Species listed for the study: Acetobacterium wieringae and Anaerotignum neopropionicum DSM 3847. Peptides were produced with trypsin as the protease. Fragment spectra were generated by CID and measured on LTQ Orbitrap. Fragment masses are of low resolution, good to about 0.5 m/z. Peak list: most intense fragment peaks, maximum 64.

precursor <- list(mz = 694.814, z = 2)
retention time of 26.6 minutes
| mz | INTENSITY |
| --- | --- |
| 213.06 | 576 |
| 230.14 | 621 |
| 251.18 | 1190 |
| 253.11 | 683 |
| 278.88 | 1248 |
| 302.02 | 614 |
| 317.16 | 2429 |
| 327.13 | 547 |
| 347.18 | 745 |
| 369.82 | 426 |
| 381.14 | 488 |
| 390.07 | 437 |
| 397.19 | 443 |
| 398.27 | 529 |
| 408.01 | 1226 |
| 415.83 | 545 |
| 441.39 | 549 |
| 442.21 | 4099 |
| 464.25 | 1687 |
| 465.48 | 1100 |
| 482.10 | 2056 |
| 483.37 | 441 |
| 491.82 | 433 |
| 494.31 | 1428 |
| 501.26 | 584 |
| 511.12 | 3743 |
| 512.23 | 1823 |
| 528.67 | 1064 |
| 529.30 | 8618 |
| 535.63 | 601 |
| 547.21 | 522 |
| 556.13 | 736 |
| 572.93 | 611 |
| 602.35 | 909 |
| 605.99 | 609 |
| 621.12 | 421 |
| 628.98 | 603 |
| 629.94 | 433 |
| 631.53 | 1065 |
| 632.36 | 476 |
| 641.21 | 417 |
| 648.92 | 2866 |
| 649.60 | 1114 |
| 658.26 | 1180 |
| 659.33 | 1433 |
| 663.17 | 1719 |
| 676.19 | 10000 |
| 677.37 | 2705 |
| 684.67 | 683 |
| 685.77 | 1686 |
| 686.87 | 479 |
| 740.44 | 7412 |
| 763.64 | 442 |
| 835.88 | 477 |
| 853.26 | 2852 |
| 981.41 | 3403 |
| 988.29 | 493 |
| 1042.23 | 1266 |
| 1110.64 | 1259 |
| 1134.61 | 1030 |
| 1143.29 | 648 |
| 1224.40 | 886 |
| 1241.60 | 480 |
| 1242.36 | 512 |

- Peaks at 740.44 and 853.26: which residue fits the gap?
  Gap: 112.82 | Match: leucine or isoleucine (L/I) | Residue mass: 113.08

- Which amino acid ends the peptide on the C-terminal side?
  K (lysine).

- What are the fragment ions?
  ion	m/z
a2	251.18
b2	278.88
y3	347.18
b3-H2O	390.07
b3	408.01
y8-H2O++	482.10
a5	621.12
b5	648.92
prec-H2O++	685.77
y6	740.44
y7	853.26
y8	981.41
b8	1042.23
y9	1110.64
b9	1143.29
b10-H2O	1224.40
b10	1242.36

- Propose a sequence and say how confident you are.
  DYEQIDDYTVK
Posterior probability: 99%

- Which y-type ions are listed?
  y3, y6, y7, y8 and y9.

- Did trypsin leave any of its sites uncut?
  There are none.

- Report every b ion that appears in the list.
  b2, b3, b5, b8, b9 and b10.

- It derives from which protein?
  ABC transporter substrate-binding protein (LNN31_00145, A0ABY6HED9, Acetobacterium wieringae), residues 90 to 100 (not unique: other genes encoding it, 1).